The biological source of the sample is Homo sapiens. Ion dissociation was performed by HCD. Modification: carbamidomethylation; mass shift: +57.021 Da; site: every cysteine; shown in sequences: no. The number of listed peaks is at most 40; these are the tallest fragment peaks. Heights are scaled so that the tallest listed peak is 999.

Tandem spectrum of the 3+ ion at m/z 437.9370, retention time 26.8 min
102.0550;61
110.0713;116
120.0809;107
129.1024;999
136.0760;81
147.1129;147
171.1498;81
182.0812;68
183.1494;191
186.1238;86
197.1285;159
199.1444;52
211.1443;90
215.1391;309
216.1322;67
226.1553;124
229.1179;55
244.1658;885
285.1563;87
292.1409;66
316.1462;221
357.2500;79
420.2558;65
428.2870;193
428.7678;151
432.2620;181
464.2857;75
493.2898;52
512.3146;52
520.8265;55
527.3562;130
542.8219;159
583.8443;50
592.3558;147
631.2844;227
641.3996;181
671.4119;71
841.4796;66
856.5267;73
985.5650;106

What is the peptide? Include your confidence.
KVVESKNVALPK, probability 0.99

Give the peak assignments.
immonium E at 102.0550 | y1-H2O at 129.1024 | y1 at 147.1129 | internal VV-CO at 171.1498 | internal VV at 199.1444 | b2-NH3 at 211.1443 | y2-H2O at 226.1553 | internal VE at 229.1179 | y2 at 244.1658 | internal NVA at 285.1563 | y3 at 357.2500 | y8-NH3 2+ at 420.2558 | y4 at 428.2870 | y8 2+ at 428.7678 | p-NH3 3+ at 432.2620 | y9 2+ at 493.2898 | y5 at 527.3562 | y10 2+ at 542.8219 | y11-NH3 2+ at 583.8443 | y11 2+ at 592.3558 | y6 at 641.3996 | b6 at 671.4119 | y8 at 856.5267 | y9 at 985.5650

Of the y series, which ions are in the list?
y1, y2, y3, y4, y5, y6, y8, y9, y10 and y11.

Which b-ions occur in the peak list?
b6.